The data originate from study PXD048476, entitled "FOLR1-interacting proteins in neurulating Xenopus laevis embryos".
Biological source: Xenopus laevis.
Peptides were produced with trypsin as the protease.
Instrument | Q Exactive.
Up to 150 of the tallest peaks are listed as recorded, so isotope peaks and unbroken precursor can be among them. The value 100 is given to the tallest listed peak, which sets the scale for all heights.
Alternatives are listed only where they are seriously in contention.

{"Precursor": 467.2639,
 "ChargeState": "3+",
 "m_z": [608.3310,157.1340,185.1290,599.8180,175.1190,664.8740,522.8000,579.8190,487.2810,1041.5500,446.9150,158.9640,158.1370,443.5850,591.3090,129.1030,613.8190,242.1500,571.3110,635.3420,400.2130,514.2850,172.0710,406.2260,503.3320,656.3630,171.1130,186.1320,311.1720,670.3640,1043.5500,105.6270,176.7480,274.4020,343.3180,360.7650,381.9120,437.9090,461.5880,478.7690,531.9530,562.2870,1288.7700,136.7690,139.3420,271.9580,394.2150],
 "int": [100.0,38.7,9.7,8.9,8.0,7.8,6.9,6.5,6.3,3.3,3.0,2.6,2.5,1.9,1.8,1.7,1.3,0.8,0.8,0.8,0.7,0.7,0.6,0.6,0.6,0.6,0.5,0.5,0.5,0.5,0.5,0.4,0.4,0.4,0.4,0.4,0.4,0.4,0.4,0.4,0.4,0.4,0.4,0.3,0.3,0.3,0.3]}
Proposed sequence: ALGNAGQRESIKR (0.99)
Modified residues: none; Theoretical neutral mass: 1398.7692 Da; Explained intensity: 90%; Protein's organism: Xenopus laevis; Observed mass: 1398.770 Da; Stretches of unproven order: G6-E9, S10-K12
Fragment matches:
175.12: y1
503.33: y4
487.28: y8^2
522.80: y9^2
579.82: y10^2
608.33: y11^2
664.87: y12^2
443.59: y12^3
185.13: b2
242.15: b3
478.77: y8-NH3^2
514.29: y9-NH3^2
571.31: y10-NH3^2
599.82: y11-NH3^2
656.36: y12-NH3^2
157.13: a2
461.59: precursor-NH3^3
171.11: internal-LG
172.07: internal-GN
158.14: a2+i
186.13: b2+i